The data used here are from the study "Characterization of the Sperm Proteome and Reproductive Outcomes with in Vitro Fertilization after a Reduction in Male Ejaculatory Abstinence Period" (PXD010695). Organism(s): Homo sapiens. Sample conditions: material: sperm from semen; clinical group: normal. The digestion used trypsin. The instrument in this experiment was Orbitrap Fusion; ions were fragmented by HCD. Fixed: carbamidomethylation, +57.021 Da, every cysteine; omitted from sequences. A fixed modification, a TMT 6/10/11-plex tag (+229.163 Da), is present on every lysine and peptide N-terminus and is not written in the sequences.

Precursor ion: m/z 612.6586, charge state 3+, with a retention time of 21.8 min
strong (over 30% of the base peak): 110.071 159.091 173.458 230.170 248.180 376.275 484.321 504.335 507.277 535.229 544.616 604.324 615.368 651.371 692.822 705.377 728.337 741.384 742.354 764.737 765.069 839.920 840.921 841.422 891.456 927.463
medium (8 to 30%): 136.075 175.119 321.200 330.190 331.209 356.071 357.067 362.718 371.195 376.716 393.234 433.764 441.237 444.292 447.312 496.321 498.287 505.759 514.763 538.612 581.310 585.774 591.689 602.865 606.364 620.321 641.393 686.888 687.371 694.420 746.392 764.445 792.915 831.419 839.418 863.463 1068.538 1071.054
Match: DLKEELDACER
Certainty: probable
PTMs: only the fixed ones; Formula: C71[13C]8H132N18[15N]2O27S; Mass error: +2.1 ppm; Matched intensity: 11%; Backbone bonds with an ion: 4 of 10; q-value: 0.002
Peak identities:
175.119  y1
230.170  cleaved tag
535.229  y4
651.371  b7++
686.888  b8++
746.392  y10++
831.419  b10++